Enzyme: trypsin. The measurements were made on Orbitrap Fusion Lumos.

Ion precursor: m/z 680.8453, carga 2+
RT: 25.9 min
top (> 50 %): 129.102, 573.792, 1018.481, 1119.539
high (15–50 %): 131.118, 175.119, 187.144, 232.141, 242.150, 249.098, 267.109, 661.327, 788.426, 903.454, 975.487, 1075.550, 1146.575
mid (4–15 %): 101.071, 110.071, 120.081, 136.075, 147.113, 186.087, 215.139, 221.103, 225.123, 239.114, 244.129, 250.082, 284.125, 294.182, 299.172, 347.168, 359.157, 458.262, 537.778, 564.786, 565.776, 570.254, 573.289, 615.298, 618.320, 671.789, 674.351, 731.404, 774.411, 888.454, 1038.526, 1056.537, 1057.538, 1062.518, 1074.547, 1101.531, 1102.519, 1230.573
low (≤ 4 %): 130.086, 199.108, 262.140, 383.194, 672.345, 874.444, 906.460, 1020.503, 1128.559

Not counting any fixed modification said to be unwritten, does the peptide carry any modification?
No.

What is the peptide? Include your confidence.
IQGSSNISNLDGR (99%)

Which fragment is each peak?
101.071 -> imm Q; 175.119 -> y1; 225.123 -> b2-NH3; 232.141 -> y2; 242.150 -> b2; 299.172 -> b3; 347.168 -> y3; 570.254 -> b6-NH3; 615.298 -> y12-H2O 2+; 661.327 -> y6; 774.411 -> y7; 888.454 -> y8; 975.487 -> y9; 1062.518 -> y10; 1101.531 -> y11-H2O; 1102.519 -> y11-NH3; 1119.539 -> y11; 1230.573 -> y12-NH3

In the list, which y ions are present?
y1, y2, y3, y6, y7, y8, y9, y10 and y11.

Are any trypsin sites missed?
No, none.

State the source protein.
DUF4369 domain-containing protein (CTM59_10180, A0A0S3UMI4), residues 23 to 35 (shared; other genes: 5).